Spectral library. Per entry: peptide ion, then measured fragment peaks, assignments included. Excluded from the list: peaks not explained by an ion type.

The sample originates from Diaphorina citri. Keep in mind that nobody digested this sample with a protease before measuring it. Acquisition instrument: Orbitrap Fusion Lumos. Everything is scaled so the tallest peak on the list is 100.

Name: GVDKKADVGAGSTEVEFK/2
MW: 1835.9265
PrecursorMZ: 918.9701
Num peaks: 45
120.081 8 F immonium
129.102 100 a2
130.085 5 y1-NH3
147.113 16 y1
157.097 9 b2
244.129 58 a3
257.197 9 int KK
272.124 8 b3
276.170 7 y2-H2O
294.181 47 y2
382.206 7 b4-H2O
400.222 5 b4
405.213 20 y3-H2O
423.224 21 y3
443.262 5 int DKKA
510.305 12 b5-H2O
522.293 21 y4
528.313 19 b5
581.340 8 b6-H2O
599.351 25 b6
651.334 8 y5
658.331 11 b14++
714.377 26 b7
719.365 13 y14++
752.384 7 y6
772.388 8 b16++
783.409 23 y15++
813.449 27 b8
839.418 6 y7
840.929 12 y16++
845.923 6 b17++
896.435 24 y8
909.967 13 precursor-H2O++
910.456 10 precursor-NH3++
941.508 10 b10
967.469 11 y9
1024.493 64 y10
1123.559 38 y11
1238.591 38 y12
1291.610 7 y13-H2O
1309.627 58 y13
1315.638 9 b14
1414.718 7 b15
1437.719 24 y14
1543.748 11 b16
Confidence in the match: secure, 99%

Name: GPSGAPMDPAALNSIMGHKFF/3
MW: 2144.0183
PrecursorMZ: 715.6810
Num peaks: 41
104.053 9 M immonium
110.071 9 H immonium
120.081 18 F immonium
127.087 44 a2
155.081 35 b2
169.097 8 int AP
185.092 11 int PS
201.105 18 int PM-CO
224.103 19 b3-H2O
229.099 12 int PM
240.134 14 int PAA
242.113 31 b3
266.161 10 int HK
281.125 9 b4-H2O
299.135 12 b4
313.153 20 y2
323.182 10 int GHK
342.177 34 a5
344.127 100 int PMD
352.161 52 b5-H2O
355.160 8 int DPAA
370.172 53 b5
415.164 10 int APMD
441.251 22 y3
454.224 15 int MGHK
512.216 10 int PMDPA
578.310 9 y4
583.255 18 int PMDPAA
635.332 25 y5
713.292 18 b8
766.370 32 y6
774.388 17 y14++
879.926 10 y16-NH3++
888.435 67 y16++
952.419 28 b11
966.487 19 y8
1080.528 25 y9
1193.615 14 y10
1264.647 11 y11
1432.742 36 y13
1547.775 8 y14
Confidence in the match: secure, 99%

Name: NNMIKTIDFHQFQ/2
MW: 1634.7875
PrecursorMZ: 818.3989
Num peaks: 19
101.071 38 Q immonium
110.071 59 H immonium
120.081 31 F immonium
147.076 31 y1
229.093 100 b2
294.144 17 y2
360.133 83 b3
413.196 21 int FHQ
473.217 16 b4
559.260 26 y4
671.833 33 b11++
706.329 27 y5
809.896 19 precursor-NH3++
821.363 16 y6
930.466 19 b8
1035.489 27 y8
1077.545 16 b9
1163.587 50 y9
1214.591 21 b10
Confidence in the match: secure, 99%

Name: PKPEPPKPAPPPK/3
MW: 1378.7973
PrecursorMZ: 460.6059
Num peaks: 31
102.055 3 E immonium
129.103 100 y1-H2O
141.103 5 int PA-CO
147.113 6 y1
169.098 7 int PA
195.113 5 int PP
199.108 16 int PE-CO
226.156 34 b2
227.103 22 int PE
244.167 10 y2
275.156 5 b5++
303.685 7 y6++
323.208 27 b3
323.682 3 b6++
324.156 4 int PEP
341.219 15 y3
416.259 6 y8++
420.262 5 y4-H2O
438.272 40 y4
452.251 4 b4
464.785 90 y9++
471.775 8 b9++
491.300 7 int PPKPA
520.301 7 b10++
549.304 5 b5
577.834 12 y11++
588.353 5 int PPKPAP
606.363 19 y6
641.881 3 y12++
831.513 11 y8
928.564 26 y9
Confidence in the match: secure, 99%